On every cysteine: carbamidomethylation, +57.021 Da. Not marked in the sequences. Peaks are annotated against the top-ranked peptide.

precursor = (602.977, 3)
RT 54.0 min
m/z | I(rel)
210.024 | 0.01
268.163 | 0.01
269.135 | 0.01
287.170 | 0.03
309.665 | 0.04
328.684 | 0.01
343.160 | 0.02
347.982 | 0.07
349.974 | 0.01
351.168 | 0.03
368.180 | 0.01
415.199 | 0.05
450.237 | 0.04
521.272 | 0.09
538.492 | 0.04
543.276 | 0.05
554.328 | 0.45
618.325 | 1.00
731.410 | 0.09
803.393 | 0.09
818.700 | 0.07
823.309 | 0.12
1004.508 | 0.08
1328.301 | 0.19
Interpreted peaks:
268.163: PAV internal
287.170: y3-CH4SO
309.665: y6^2+
343.160: IND internal
351.168: y3
415.199: PAVM(ox) internal
450.237: y4
521.272: y5
543.276: b5
554.328: y6-CH4SO
618.325: y6
731.410: y7
803.393: b7
1004.508: y9
Call: VTINDLM(ox)LCLPAVM(ox)GK
Match confidence: fairly high, 90%
Explained intensity: 79%; Bond coverage: 7 of 15; Stretches of unproven order: V1-D5, L6-M7, L8-C9, M14-K16

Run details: The proteins had been digested by trypsin. MS used: Q Exactive.